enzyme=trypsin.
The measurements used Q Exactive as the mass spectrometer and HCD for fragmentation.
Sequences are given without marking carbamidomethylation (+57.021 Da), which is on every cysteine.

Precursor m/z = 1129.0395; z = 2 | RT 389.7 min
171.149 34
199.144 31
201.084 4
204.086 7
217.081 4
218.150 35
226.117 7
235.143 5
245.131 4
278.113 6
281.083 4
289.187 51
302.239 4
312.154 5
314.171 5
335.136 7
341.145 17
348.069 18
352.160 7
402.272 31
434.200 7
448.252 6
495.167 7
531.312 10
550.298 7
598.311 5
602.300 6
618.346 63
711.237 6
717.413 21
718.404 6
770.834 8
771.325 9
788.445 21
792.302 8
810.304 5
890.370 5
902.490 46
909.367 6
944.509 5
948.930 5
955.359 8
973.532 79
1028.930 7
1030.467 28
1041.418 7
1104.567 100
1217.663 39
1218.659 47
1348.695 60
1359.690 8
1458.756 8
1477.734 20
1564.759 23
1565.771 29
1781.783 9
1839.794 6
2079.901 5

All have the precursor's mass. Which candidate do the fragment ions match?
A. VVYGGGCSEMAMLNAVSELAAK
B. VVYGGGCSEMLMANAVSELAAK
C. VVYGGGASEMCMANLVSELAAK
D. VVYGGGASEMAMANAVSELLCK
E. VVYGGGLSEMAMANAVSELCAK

VVYGGGCSEMLMANAVSELAAK, candidate B. Ion types: b and y; matched: 14 for A, 16 for B, 7 for C, 2 for D and 2 for E.

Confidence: almost certain
Assigned peaks:
218.150: y2
289.187: y3
402.272: y4
531.312: y5
618.346: y6
717.413: y7
788.445: y8
902.490: y9
973.532: y10
1104.567: y11
1217.663: y12
1348.695: y13
1477.734: y14
1564.759: y15
199.144: b2
909.367: b9
171.149: a2
217.081: int. SE
245.131: int. ML
278.113: int. YGG
314.171: int. ELA
335.136: int. YGGG
1218.659: y12 iso1
1565.771: y15 iso1